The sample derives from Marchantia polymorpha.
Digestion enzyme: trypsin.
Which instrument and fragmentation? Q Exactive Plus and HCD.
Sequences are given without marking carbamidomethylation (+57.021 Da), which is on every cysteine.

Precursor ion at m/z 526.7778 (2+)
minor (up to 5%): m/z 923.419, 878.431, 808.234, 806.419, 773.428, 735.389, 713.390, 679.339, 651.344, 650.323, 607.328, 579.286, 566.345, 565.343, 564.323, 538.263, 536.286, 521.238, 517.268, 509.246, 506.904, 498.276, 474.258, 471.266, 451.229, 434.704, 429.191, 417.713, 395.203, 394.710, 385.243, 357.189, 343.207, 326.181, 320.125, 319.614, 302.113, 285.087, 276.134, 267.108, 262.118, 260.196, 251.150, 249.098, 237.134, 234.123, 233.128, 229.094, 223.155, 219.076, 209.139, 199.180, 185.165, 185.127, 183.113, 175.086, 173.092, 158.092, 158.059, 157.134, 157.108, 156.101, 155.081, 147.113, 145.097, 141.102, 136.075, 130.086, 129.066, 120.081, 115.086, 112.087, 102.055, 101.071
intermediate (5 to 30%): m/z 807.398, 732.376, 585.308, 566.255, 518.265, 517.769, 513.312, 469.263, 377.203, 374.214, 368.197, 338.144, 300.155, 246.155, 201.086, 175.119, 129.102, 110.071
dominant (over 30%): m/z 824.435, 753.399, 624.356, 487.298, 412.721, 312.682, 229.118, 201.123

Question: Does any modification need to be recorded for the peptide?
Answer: Negative.

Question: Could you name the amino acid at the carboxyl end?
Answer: Arginine, symbol R.

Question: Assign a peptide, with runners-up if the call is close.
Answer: DIAEHLQAR
Estimated probability: 99%
Runners-up: none

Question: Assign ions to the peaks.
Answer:
mz,ion
175.119,y1
246.155,y2
374.214,y3
487.298,y4
624.356,y5
312.682,y5(2+)
753.399,y6
377.203,y6(2+)
824.435,y7
412.721,y7(2+)
469.263,y8(2+)
229.118,b2
300.155,b3
566.255,b5
679.339,b6
807.398,b7
878.431,b8
157.108,y1-H2O
158.092,y1-NH3
357.189,y3-NH3
607.328,y5-NH3
735.389,y6-H2O
368.197,y6-H2O(2+)
806.419,y7-H2O
201.123,a2
538.263,a5
651.344,a6
517.769,prec-H2O(2+)
518.265,prec-NH3(2+)
157.134,int. IA-CO
173.092,int. AE-CO
185.127,int. IA
201.086,int. AE
223.155,int. HL-CO
249.098,int. EH-H2O
251.150,int. HL
267.108,int. EH
338.144,int. AEH
451.229,int. IAEH
101.071,Q immonium
102.055,E immonium
110.071,H immonium
112.087,R-NH3 immonium

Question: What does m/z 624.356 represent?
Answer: The signal at m/z 624.356 corresponds to y5, namely the last 5 residues (HLQAR), charge 1+.

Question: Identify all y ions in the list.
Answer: y1, y2, y3, y4, y5, y6, y7 and y8.

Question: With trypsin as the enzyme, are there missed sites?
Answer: None were missed.

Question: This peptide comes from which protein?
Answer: ubiquitinyl hydrolase 1 (AXG93_2334s1170, A0A176W5H6), residues 544 to 552 (other genes whose proteins hold it: 1).